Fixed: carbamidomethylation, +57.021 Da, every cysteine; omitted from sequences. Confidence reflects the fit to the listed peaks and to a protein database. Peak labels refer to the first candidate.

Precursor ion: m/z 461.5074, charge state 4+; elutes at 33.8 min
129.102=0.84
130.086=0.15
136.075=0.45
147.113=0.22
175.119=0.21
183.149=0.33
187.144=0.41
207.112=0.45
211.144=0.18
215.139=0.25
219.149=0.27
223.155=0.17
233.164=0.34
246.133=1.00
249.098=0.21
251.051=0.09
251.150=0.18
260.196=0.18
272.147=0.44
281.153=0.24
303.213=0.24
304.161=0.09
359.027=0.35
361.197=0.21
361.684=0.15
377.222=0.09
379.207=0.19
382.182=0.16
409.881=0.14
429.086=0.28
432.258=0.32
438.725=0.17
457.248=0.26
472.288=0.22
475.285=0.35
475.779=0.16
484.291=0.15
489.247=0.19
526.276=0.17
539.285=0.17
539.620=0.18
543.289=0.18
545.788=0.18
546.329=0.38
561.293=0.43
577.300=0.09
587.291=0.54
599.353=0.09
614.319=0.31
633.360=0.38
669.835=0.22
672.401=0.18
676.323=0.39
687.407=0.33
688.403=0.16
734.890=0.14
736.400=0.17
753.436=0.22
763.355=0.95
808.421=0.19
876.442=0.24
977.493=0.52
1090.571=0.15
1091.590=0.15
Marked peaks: 147.113: y1 +K | 303.213: y2 +R | 432.258: y3 +E | 561.293: y4 +E | 281.153: y4^2 | 676.323: y5 +D | 763.355: y6 +S | 382.182: y6^2 | 876.442: y7 +L | 438.725: y7^2 | 977.493: y8 +T | 489.247: y8^2 | 1090.571: y9 +I | 545.788: y9^2 | 614.319: y10^2 +H | 409.881: y10^3 | 734.890: y12^2 +IQ | 808.421: y13^2 +F | 539.285: y13^3 | 753.436: b6 | 377.222: b6^2 | 484.291: b8^2 +IT | 129.102: y1-H2O | 130.086: y1-NH3 | 543.289: y4-H2O | 272.147: y4-H2O^2 | 669.835: y11-NH3^2 | 211.144: b2-NH3 | 599.353: b5-NH3 | 475.285: b8-H2O^2 | 475.779: b8-NH3^2 | 457.248: prec-NH3^4 | 187.144: int(IT-CO) | 215.139: int(IT) | 223.155: int(HI-CO) | 251.150: int(HI) | 379.207: int(IQH) | 526.276: int(FIQH) | 539.620: y13^3 iso1
Proposed peptides:
- KVFIQHITLSDEERK, 0.99
Mods: none
Chemical formula: C82H135N23O25
Calculated mass: 1841.9999 Da
Precursor error: +0.3 ppm
Intensity explained: 59%
Protein match: Helicase-like transcription factor (HLTF, Q14527)
Position in protein: 662-676
Species: Homo sapiens
Observed mass: 1842.000 Da

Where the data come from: Taxon: Homo sapiens. Experimental condition: method: label-free. The peptides result from digestion with trypsin. Method used for fragmentation: HCD.